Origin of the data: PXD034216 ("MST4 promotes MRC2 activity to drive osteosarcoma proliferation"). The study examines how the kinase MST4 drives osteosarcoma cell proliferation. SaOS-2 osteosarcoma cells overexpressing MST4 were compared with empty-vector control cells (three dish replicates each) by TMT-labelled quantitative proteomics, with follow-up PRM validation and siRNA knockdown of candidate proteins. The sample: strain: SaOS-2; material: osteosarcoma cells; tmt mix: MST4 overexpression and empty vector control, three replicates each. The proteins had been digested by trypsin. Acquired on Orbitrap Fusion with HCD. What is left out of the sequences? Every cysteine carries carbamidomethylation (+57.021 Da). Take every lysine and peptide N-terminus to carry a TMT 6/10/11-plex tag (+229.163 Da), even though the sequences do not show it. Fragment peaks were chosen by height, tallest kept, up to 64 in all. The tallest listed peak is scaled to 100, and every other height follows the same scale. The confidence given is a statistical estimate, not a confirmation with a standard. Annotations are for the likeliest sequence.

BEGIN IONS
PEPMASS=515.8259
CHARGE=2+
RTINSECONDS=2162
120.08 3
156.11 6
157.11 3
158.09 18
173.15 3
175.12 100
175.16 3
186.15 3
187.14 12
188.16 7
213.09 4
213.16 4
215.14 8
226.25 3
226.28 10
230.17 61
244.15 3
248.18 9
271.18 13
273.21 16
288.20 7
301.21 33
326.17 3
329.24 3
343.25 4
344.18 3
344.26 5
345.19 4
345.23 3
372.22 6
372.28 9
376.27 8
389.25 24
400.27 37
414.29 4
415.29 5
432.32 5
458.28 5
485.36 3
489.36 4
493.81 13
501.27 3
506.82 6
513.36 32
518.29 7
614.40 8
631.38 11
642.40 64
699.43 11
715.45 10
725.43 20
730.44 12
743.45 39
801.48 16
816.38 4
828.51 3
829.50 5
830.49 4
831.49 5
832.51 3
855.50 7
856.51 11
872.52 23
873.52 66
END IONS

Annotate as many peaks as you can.
y1 175.12 | b4 642.40 | tag ion 230.17 | b5 743.45 | b2 400.27 | b1 301.21 | b3 513.36 | y3 389.25 | b5-H2O 725.43 | y1-NH3 158.09 | a1 273.21 | y2-NH3 271.18 | y6 730.44 | int. TI-CO 187.14 | y5 631.38 | a5 715.45 | a2 372.28 | int. TI 215.14 | y4 518.29 | y2 288.20 | y3-NH3 372.22 | prec-H2O++ 506.82 | int. VL 213.16 | a3 485.36 | int. LET-H2O 326.17 | int. LET 344.18 | y4-NH3 501.27 | y1-H2O 157.11

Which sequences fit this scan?
AVLETIR
Est. probability: 99%

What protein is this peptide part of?
RRP12-like protein (RRP12, Q5JTH9), residues 712 to 718; number of other genes with the same peptide: 1.

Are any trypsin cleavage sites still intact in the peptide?
Count: 0.